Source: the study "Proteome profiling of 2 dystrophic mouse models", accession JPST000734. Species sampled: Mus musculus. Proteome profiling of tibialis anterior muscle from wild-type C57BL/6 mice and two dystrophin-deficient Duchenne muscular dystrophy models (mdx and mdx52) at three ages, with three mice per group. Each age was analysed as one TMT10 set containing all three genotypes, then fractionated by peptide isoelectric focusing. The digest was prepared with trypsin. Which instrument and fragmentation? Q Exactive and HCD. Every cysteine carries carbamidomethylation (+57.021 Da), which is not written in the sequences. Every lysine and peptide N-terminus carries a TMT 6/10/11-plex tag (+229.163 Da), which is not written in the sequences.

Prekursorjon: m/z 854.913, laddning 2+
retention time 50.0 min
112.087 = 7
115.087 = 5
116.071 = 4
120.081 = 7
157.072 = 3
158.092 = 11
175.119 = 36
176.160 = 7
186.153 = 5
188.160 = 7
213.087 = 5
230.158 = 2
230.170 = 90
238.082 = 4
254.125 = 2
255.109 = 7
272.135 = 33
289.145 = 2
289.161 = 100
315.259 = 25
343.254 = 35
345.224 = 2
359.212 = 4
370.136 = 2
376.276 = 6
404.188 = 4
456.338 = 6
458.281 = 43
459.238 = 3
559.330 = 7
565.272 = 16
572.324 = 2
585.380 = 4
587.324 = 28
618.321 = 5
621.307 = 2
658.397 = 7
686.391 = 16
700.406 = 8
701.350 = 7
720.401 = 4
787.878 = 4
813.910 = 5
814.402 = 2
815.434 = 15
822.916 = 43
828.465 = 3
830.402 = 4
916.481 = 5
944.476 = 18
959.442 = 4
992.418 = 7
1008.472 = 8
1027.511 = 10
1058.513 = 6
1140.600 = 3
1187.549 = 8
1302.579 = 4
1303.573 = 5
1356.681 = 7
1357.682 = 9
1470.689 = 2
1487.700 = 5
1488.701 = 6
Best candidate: IDEVEEM(ox)LTN(deam)NR (prob. 98%)
PTMs: oxidation on M7 and deamidation on N10
Chemical formula: C67[13C]4H118N17[15N]O28S
Theoretical neutral mass: 1707.8188 Da
Matched intensity: 76%
From protein: NADH dehydrogenase [ubiquinone] iron-sulfur protein 2, mitochondrial (Ndufs2, Q91WD5)
Position in protein: 255-266
Organism: Mus musculus
Assignments:
* 175.119 = y1
* 289.161 = y2
* 404.188 = y3
* 618.321 = y5
* 343.254 = b1
* 458.281 = b2
* 587.324 = b3
* 686.391 = b4
* 815.434 = b5
* 944.476 = b6
* 158.092 = y1-NH3
* 272.135 = y2-NH3
* 830.402 = y7-CH4SO
* 959.442 = y8-CH4SO
* 1058.513 = y9-CH4SO
* 1187.549 = y10-CH4SO
* 1302.579 = y11-CH4SO
* 1027.511 = b7-CH4SO
* 1140.600 = b8-CH4SO
* 315.259 = a1
* 559.330 = a3
* 658.397 = a4
* 916.481 = a6
* 822.916 = prec-CH4SO++
* 112.087 = imm(R-NH3)
* 230.170 = cleaved tag
* 1303.573 = y11-CH4SO isotope